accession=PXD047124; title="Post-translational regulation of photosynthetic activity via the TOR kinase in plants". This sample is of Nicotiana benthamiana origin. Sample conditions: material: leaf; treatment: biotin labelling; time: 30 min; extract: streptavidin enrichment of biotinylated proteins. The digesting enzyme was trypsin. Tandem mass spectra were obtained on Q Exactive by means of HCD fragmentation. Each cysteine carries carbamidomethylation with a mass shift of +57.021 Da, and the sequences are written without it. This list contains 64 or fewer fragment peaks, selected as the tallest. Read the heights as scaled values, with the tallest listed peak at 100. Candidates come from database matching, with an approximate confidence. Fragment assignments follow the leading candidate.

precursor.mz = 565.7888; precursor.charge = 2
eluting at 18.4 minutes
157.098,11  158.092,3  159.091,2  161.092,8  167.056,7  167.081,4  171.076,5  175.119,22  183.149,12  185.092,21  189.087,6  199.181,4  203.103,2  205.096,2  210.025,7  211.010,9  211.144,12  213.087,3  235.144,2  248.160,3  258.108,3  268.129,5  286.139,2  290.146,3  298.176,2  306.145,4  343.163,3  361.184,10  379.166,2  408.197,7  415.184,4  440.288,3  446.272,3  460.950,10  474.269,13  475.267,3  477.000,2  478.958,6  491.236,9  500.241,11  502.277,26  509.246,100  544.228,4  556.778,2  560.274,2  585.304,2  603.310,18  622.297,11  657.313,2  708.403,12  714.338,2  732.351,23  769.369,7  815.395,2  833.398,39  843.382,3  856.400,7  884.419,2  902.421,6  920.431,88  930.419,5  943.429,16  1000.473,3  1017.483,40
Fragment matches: 175.119 y1 | 290.146 y2 | 361.184 y3 | 474.269 y4 | 603.310 y5 | 732.351 y6 | 833.398 y7 | 920.431 y8 | 1017.483 y9 | 509.246 y9++ | 211.144 b2 | 298.176 b3 | 657.313 b6 | 158.092 y1-NH3 | 585.304 y5-H2O | 714.338 y6-H2O | 815.395 y7-H2O | 408.197 y7-H2O++ | 902.421 y8-H2O | 1000.473 y9-NH3 | 500.241 y9-H2O++ | 183.149 a2 | 556.778 precursor-H2O++ | 157.098 internal-PS-CO | 167.081 internal-PS-H2O | 185.092 internal-PS | 268.129 internal-PST-H2O | 286.139 internal-PST | 415.184 internal-PSTE | 544.228 internal-PSTEE
Top hit: IPSTEEIADR, almost certain, 99%
Modifications: none | Formula: C47H79N13O19 | Error: +1.4 ppm | Explained intensity: 70% | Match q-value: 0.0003
Probable second peptide in the scan: STSSFSCLSR [z=2] - 189.087 b2 | 622.297 y5 | 769.369 y6 | 856.400 y7 | 943.429 y8